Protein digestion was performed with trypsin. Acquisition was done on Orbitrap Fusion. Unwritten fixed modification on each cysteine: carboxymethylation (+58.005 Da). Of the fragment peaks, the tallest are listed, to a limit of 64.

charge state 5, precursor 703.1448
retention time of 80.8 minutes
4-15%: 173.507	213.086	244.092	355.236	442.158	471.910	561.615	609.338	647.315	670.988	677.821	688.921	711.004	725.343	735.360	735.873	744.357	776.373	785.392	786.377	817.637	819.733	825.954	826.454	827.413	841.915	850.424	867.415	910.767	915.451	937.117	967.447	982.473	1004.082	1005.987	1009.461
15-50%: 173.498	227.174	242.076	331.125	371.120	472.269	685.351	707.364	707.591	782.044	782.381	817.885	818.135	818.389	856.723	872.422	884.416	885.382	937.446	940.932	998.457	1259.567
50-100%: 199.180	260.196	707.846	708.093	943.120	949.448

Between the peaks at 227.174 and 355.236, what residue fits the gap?
The spacing comes out at 128.062. That corresponds to glutamine (Q), residue mass 128.059.

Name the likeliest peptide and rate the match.
LLQDSGAPDGTLNVIHGQHEAVNFICDHPDIK
Reliability: confident

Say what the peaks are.
943.120 (y(25)³⁺), 260.196 (y(2)), 199.180 (a(2)), 885.382 (y(7)), 782.381 (y(20)³⁺ M+1), 227.174 (b(2)), 998.457 (y(8)), 331.125 (internal QDS), 1259.567 (y(10)), 872.422 (y(23)³⁺), 685.351 (b(7)), 940.932 (y(16)²⁺), 472.269 (y(4)), 782.044 (y(20)³⁺), 1009.461 (y(17)²⁺), 910.767 (y(24)³⁺), 609.338 (y(5)), 819.733 (y(21)³⁺), 355.236 (b(3)), 711.004 (y(18)³⁺)

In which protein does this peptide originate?
Methylmalonate-semialdehyde/malonate-semialdehyde dehydrogenase [acylating], mitochondrial (ALDH6A1, A0A8D1DYX8), residues 223 to 254 (other genes whose proteins hold it: 1).

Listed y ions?
y2, y4, y5, y7, y8, y10, y16, y17, y18, y20, y21, y23, y24 and y25.

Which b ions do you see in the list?
b2, b3 and b7.